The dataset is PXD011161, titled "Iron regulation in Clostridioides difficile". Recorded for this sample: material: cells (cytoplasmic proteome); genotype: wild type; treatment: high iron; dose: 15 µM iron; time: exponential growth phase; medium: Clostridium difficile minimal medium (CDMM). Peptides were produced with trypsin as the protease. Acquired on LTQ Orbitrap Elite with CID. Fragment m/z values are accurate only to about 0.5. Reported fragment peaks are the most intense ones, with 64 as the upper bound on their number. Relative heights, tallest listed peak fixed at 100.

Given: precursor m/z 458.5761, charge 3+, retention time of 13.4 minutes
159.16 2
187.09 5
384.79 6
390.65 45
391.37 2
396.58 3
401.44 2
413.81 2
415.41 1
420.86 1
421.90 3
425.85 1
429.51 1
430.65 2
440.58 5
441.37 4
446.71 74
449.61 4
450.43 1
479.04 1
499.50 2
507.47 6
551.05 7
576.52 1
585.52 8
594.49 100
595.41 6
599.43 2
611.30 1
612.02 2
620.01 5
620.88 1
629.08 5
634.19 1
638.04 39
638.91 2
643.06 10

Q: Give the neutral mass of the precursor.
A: Subtract 1.00728 from the m/z and multiply the result by 3: 1372.706 Da.

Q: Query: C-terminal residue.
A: Arginine, symbol R.

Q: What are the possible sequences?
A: VSSSGNTNKPINR
Reliability: near certain
Other candidates: none in contention

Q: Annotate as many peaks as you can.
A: 159.16 is a2, 187.09 is b2, 421.90 is y7 2+, 499.50 is y4, 507.47 is y9 2+, 551.05 is y10 2+, 594.49 is y11 2+, 638.04 is y12 2+

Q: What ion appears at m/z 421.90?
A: The ion y7 2+ gives the peak at m/z 421.90; it corresponds to the last 7 residues (TNKPINR), charge 2+.

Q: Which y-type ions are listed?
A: y4, y7, y9, y10, y11 and y12.

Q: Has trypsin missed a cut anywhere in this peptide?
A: No.